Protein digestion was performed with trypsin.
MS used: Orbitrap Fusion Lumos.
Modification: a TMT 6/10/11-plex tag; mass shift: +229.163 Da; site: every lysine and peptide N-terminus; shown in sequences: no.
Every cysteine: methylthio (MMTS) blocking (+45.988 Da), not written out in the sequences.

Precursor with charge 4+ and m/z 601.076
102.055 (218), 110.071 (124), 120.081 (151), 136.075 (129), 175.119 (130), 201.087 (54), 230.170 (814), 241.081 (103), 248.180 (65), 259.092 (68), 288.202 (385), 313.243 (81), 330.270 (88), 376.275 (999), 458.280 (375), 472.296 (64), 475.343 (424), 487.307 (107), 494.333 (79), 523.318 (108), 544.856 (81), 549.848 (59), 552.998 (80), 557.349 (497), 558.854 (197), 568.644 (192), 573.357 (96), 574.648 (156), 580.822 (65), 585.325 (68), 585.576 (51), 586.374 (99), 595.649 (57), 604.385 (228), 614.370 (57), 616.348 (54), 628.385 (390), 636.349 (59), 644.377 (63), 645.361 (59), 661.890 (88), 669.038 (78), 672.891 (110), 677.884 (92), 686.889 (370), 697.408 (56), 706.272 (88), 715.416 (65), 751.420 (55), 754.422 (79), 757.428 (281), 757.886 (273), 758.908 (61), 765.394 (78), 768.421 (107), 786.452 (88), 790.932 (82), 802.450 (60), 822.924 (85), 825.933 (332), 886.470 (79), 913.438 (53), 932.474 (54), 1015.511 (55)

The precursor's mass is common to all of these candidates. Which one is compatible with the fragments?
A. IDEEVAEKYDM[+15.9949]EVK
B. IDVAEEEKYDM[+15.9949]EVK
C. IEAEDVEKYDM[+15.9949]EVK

B - IDVAEEEKYDM[+15.9949]EVK.

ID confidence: 99%
Matched peaks: {"y1": 376.275, "y2": 475.343, "y3": 604.385, "y4": 751.420, "y9^2": 822.924, "b2": 458.280, "b3": 557.349, "b4": 628.385, "b5": 757.428, "b6": 886.470, "b7": 1015.511, "b8^2": 686.889, "b9^2": 768.421, "b10^2": 825.933, "y3-H2O": 586.374, "y5-CH4SO": 802.450, "y9-CH4SO^2": 790.932, "b8-H2O^2": 677.884, "internal-AE": 201.087, "internal-EE-H2O": 241.081, "internal-EE": 259.092, "internal-EK": 487.307, "internal-EEK": 616.348, "internal-KYD": 636.349, "internal-EKYD": 765.394, "immonium E": 102.055, "immonium Y": 136.075, "cleaved tag": 230.170}